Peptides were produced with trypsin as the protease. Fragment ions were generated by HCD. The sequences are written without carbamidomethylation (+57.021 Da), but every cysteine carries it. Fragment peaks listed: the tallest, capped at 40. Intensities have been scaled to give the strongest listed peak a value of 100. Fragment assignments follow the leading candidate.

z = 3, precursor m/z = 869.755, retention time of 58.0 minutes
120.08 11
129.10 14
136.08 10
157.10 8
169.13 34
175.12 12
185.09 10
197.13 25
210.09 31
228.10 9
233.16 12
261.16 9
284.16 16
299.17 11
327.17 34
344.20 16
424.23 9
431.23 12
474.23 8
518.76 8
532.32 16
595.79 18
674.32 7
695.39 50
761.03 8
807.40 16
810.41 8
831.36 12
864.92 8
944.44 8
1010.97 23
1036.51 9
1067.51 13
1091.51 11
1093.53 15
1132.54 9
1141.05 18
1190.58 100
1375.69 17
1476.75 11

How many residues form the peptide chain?
A total of 22 residues.

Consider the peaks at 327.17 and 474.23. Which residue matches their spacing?
Peak-to-peak difference 147.06; matches phenylalanine (F), residue mass 147.07.

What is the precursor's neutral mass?
2606.243 Da. Working: subtract the proton mass 1.00728 from the m/z, then multiply by 3.

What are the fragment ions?
120.08 → immonium F
136.08 → immonium Y
169.13 → PV-CO internal
175.12 → y1
197.13 → PV internal
210.09 → b2-H2O
228.10 → b2
233.16 → FL-CO internal
261.16 → FL internal
299.17 → a3
327.17 → b3
344.20 → PVF internal
424.23 → HTGK internal
474.23 → b4
518.76 → y8²⁺
532.32 → y4
595.79 → y10²⁺
695.39 → y5
761.03 → y19³⁺
807.40 → y14²⁺
810.41 → y6
864.92 → y15²⁺
1010.97 → y17²⁺
1036.51 → y8
1067.51 → y18²⁺
1093.53 → y9
1132.54 → y19-NH3²⁺
1141.05 → y19²⁺
1190.58 → y10
1375.69 → y12
1476.75 → y13

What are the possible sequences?
[Carbamyl]-SPVFLYEDHTGKPGPEDYPLFR
Conf.: confident, 99%